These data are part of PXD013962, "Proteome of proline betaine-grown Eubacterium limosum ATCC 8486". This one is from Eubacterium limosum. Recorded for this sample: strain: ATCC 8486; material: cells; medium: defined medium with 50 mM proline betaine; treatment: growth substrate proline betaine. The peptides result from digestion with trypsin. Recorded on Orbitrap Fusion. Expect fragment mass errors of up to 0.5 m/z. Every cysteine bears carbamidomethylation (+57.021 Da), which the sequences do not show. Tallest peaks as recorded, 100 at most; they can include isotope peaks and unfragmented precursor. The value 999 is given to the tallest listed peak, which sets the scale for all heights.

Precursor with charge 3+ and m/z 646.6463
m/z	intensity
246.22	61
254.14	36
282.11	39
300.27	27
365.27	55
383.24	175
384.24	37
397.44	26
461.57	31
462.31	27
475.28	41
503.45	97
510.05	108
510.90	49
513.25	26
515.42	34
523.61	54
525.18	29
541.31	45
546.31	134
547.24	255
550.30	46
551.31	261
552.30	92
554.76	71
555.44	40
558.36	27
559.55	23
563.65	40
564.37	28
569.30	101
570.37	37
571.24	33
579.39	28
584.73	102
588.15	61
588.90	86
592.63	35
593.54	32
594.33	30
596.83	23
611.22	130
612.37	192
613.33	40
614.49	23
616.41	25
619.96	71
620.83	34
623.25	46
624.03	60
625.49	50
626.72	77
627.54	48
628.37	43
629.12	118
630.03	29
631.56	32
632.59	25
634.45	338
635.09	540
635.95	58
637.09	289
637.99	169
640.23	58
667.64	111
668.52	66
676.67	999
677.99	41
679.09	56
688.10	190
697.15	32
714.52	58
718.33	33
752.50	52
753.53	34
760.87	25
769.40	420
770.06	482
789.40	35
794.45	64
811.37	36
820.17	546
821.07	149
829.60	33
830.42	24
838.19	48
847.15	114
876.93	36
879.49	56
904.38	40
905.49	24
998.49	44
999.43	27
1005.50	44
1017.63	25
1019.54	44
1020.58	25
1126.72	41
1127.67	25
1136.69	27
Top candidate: EGITWQDGEKFTANDVK (almost certain, 99%)
Modified residues: none; Molecular formula: C85H128N22O30; Theoretical neutral mass: 1936.9167 Da; Mass error: +0.2 ppm; Backbone bonds with an ion: 9 of 16; From protein: Peptide ABC transporter substrate-binding protein (B2M23_02600, A0AAC9QZ41); Taxon: Eubacterium limosum; Residues whose order the peaks leave open: E1-G2, D7-K10, F11-T12, N14-D15, V16-K17
Fragment ions: 246.22 = y2+, 475.28 = y4+, 546.31 = y5+, 794.45 = y7+, 612.37 = y11++, 676.67 = y12++, 769.40 = y13++, 820.17 = y14++, 547.24 = y14+++, 584.73 = y15+++, 300.27 = b3+, 847.15 = b15++, 383.24 = b4-H2O+, 569.30 = b5-H2O+, 688.10 = b12-H2O++, 384.24 = b4-H2O+ 13C, 570.37 = b5-H2O+ 13C